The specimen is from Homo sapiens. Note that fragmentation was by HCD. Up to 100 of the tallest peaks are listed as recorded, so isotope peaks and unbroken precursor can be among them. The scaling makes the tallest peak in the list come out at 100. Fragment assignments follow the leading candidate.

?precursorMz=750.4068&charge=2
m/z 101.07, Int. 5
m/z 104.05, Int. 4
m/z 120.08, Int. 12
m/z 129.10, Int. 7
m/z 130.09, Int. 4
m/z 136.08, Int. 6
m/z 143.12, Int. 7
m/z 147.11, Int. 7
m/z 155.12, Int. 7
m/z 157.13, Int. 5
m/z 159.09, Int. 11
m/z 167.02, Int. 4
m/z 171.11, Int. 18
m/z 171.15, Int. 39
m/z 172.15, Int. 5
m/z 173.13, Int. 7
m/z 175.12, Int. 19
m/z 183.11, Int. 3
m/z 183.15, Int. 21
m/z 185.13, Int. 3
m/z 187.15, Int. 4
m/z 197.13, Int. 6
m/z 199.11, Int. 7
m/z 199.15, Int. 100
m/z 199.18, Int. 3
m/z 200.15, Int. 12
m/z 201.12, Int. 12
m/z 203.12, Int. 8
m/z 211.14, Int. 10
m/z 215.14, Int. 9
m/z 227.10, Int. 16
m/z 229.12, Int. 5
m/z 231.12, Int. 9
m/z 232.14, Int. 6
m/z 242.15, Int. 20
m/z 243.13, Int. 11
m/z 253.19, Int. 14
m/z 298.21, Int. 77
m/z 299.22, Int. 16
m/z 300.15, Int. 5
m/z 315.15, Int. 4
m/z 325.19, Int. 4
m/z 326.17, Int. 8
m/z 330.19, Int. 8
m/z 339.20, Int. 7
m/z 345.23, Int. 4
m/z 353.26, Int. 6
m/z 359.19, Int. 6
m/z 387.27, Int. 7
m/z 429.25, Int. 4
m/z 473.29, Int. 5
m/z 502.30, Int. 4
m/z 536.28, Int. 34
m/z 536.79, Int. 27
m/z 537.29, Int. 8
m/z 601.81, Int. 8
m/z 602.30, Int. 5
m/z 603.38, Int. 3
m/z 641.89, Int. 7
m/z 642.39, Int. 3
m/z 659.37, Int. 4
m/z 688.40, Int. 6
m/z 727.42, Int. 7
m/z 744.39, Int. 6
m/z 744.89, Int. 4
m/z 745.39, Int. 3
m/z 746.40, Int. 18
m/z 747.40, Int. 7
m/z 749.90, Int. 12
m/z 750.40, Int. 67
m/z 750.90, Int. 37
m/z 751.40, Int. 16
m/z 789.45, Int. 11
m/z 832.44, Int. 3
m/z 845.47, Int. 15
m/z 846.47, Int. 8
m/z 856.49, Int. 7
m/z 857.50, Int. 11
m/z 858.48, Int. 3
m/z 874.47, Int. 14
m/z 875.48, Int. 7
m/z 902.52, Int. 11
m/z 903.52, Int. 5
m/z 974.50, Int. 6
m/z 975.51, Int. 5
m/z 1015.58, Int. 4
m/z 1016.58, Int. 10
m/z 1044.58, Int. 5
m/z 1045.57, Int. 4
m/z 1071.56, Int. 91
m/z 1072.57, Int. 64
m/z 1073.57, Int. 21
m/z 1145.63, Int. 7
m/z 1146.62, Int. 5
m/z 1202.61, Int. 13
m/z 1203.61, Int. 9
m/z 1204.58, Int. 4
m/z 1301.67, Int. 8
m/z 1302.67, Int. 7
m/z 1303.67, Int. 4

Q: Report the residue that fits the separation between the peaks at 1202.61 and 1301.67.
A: They sit 99.06 apart, and that matches valine (V) (residue mass 99.07).

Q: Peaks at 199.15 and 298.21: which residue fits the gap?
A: The observed gap, 99.06, agrees with the residue mass of valine (V), 99.07.

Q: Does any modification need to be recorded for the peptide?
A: No.

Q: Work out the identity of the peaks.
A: 175.12 is y1 +R, 232.14 is y2 +G, 345.23 is y3 +L, 473.29 is y4 +Q, 659.37 is y5 +W, 746.40 is y6 +S, 845.47 is y7 +V, 974.50 is y8 +E, 1071.56 is y9 +P, 536.28 is y9^2, 1202.61 is y10 +M, 601.81 is y10^2, 1301.67 is y11 +V, 199.15 is b2 +VV, 298.21 is b3 +V, 429.25 is b4 +M, 171.15 is a2, 143.12 is internal LG-28, 171.11 is internal LG, 199.11 is internal PE-28, 201.12 is internal EV-28, 203.12 is internal VM-28, 227.10 is internal PE, 229.12 is internal EV, 231.12 is internal VM, 242.15 is internal QL, 315.15 is internal WQ, 326.17 is internal PEV, 330.19 is internal VVM, 101.07 is imm. Q, 104.05 is imm. M, 159.09 is imm. W, 172.15 is a2 isotope, 200.15 is b2 isotope, 299.22 is b3 isotope, 536.79 is y9^2 isotope, 537.29 is y9^2 2nd isotope, 602.30 is y10^2 isotope, 747.40 is y6 isotope, 846.47 is y7 isotope, 975.51 is y8 isotope, 1072.57 is y9 isotope, 1073.57 is y9 2nd isotope, 1203.61 is y10 isotope, 1302.67 is y11 isotope, 1303.67 is y11 2nd isotope

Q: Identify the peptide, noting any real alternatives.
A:
#1 VVVMPEVSWQLGR 0.90

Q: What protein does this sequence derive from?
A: UDP-glucuronosyltransferase 1A7 (UGT1A7, Q9HAW7), residues 56 to 68; number of other genes with the same peptide: 1.